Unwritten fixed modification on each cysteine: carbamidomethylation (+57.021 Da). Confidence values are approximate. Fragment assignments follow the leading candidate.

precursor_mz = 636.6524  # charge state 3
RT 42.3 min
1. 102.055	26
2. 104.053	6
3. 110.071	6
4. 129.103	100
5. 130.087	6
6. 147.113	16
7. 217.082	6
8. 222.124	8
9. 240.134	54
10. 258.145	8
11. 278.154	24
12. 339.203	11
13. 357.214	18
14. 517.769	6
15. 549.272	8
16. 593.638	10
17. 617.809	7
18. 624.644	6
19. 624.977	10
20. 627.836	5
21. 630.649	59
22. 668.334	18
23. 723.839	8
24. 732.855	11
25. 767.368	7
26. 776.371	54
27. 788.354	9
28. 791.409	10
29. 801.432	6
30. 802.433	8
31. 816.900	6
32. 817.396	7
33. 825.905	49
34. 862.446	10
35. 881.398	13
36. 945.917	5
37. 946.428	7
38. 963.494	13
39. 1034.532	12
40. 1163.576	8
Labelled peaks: 102.055 a1, 104.053 imm M, 129.103 y1-H2O, 130.087 y1-NH3, 147.113 y1, 217.082 int(SE), 240.134 b2-H2O, 258.145 b2, 278.154 y2, 339.203 b3-H2O, 357.214 b3, 517.769 y10^2, 549.272 y5, 593.638 y17^3, 617.809 y12^2, 630.649 precursor-H2O^3, 668.334 y13^2, 732.855 y14^2, 767.368 y15-H2O^2, 776.371 y15^2, 791.409 y7, 816.900 y16-H2O^2, 817.396 y16-NH3^2, 825.905 y16^2, 862.446 y8, 963.494 y9, 1034.532 y10, 1163.576 y11
What it could be: {"EKVSETAEATANKAAEMK": "almost certain"}
Modified residues: none; Monoisotopic mass: 1906.9306 Da; Precursor mass error: +2.5 ppm; Cleavages seen: 14 of 17; Measured neutral mass: 1906.935 Da

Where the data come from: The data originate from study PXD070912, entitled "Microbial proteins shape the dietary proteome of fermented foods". The sample: material: tempeh; extract: SDS lysate, S-Trap tryptic peptides. Enzyme: trypsin. Acquisition: HCD on Orbitrap Exploris 480.